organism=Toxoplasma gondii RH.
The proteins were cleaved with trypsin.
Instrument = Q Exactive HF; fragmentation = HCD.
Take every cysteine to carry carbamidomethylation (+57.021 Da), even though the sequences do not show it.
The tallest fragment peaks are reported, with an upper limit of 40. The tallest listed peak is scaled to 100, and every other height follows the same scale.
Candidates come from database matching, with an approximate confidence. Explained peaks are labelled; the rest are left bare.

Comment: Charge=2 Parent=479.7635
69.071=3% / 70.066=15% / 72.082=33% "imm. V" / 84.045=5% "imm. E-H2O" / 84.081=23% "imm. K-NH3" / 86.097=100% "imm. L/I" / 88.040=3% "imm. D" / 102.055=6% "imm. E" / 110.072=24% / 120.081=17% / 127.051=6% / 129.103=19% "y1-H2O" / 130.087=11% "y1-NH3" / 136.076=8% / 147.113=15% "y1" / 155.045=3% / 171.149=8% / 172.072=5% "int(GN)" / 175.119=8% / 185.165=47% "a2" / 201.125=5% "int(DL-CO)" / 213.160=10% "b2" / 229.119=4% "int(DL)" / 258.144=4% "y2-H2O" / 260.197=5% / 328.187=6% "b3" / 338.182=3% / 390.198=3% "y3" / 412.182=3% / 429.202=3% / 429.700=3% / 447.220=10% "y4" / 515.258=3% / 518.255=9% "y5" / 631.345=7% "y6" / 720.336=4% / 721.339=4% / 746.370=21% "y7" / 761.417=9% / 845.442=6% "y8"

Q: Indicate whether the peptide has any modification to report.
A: No modifications to list.

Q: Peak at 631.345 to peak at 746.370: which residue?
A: Observed 115.025, residue mass 115.027, matched to aspartate (D).

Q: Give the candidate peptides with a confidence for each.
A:
#1 IVDLAGNEK	99%

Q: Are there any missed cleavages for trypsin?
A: Missed cleavages: none.

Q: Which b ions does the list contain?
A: b2 and b3.